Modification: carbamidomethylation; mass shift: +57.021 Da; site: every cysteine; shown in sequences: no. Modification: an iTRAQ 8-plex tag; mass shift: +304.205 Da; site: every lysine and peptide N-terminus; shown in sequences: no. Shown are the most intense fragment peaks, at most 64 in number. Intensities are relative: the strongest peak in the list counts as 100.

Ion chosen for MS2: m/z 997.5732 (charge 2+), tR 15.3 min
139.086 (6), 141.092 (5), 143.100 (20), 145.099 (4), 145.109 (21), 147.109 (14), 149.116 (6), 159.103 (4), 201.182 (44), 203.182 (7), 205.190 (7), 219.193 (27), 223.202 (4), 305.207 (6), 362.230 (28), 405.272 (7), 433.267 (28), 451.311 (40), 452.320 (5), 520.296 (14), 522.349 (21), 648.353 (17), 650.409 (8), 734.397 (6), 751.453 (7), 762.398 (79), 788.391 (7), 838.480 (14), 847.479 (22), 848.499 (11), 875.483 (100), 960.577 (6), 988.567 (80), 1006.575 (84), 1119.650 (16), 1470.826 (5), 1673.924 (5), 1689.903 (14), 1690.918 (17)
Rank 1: GASQNIIPASTGAAK
ID confidence: 0.99
Competing matches: none in contention
Modified residues: only the fixed ones
Formula: C72[13C]14H148N24[15N]2O27
Mass error: -5.0 ppm
Matched intensity: 71%
Bonds covered: 12 of 14
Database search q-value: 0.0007
Protein: glyceraldehyde-3-phosphate dehydrogenase (phosphorylating) (GAPDH, K9J9Z6)
Protein positions: 168-182
Organism: Ctenopharyngodon idella
Neutral mass: 1993.132 Da
Labelled peaks:
139.086 6 ?
141.092 5 ?
143.100 20 ?
145.099 4 ?
145.109 21 ?
147.109 14 ?
149.116 6 ?
159.103 4 ?
201.182 44 ?
203.182 7 ?
205.190 7 ?
219.193 27 ?
223.202 4 ?
305.207 6 cleaved tag
362.230 28 b1
405.272 7 a2
433.267 28 b2
451.311 40 y1
452.320 5 ?
520.296 14 b3
522.349 21 y2
648.353 17 b4
650.409 8 y4
734.397 6 a5
751.453 7 y5
762.398 79 b5
788.391 7 ?
838.480 14 y6
847.479 22 a6
848.499 11 ?
875.483 100 b6
960.577 6 ?
988.567 80 b7
1006.575 84 y8
1119.650 16 y9
1470.826 5 ?
1673.924 5 ?
1689.903 14 ?
1690.918 17 ?

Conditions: Protein cleavage by trypsin. For these measurements the instrument was Q Exactive.